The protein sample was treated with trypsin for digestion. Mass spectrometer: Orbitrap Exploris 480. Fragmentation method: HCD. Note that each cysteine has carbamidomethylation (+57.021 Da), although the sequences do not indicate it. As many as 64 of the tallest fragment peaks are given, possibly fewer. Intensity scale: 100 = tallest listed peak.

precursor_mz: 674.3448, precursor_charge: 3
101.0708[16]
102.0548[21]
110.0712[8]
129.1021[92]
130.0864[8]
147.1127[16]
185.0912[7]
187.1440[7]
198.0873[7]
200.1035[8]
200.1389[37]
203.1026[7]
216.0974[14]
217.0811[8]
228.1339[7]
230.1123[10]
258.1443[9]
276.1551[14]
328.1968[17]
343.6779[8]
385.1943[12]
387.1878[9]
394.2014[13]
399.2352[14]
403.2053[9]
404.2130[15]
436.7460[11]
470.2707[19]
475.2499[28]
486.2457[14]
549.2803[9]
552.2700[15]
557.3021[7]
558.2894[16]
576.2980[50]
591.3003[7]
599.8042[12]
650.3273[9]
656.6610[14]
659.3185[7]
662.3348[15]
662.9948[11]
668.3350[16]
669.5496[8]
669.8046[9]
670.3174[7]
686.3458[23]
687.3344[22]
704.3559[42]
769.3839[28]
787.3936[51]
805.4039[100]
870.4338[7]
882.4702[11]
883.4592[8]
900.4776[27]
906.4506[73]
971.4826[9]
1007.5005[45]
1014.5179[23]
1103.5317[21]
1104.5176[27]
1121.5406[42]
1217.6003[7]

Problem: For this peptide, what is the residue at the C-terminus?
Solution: It is lysine (K).

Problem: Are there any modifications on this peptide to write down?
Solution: Modifications to report: none.

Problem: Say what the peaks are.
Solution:
mz,ion
147.1127,y1+ +K
276.1551,y2+ +E
404.2130,y3+ +Q
475.2499,y4+ +A
576.2980,y5+ +T
704.3559,y6+ +Q
805.4039,y7+ +T
403.2053,y7++
906.4506,y8+ +T
1007.5005,y9+ +T
1121.5406,y10+ +N
668.3350,y12++ +TL
200.1389,b2+ +AK
328.1968,b3+ +Q
399.2352,b4+ +A
470.2707,b5+ +A
557.3021,b6+ +S
686.3458,b7+ +E
343.6779,b7++
787.3936,b8+ +T
394.2014,b8++
900.4776,b9+ +L
1014.5179,b10+ +N
558.2894,b11++ +T
129.1021,y1-H2O+
130.0864,y1-NH3+
258.1443,y2-H2O+
387.1878,y3-NH3+
687.3344,y6-NH3+
1103.5317,y10-H2O+
1104.5176,y10-NH3+
552.2700,y10-H2O++
1217.6003,y11-NH3+
769.3839,b8-H2O+
385.1943,b8-H2O++
882.4702,b9-H2O+
549.2803,b11-H2O++
599.8042,b12-H2O++
650.3273,b13-H2O++
185.0912,internal TT-H2O
198.0873,internal NT-H2O
200.1035,internal QA
203.1026,internal TT
216.0974,internal NT
217.0811,internal SE
228.1339,internal LN
230.1123,internal TQ
101.0708,imm. Q
102.0548,imm. E

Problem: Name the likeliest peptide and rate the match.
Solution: AKQAASETLNTTTQTAQEK (0.99)

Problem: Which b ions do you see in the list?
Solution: b2, b3, b4, b5, b6, b7, b8, b9, b10 and b11.

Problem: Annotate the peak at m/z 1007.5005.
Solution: m/z 1007.5005 is due to y9+, that is, the last 9 residues (TTTQTAQEK), charge 1+.

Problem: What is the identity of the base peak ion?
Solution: Identity of m/z 805.4039: y7+ - the last 7 residues (TQTAQEK), charge 1+.

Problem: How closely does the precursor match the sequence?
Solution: Computed m/z 674.3430, giving +2.6 ppm error.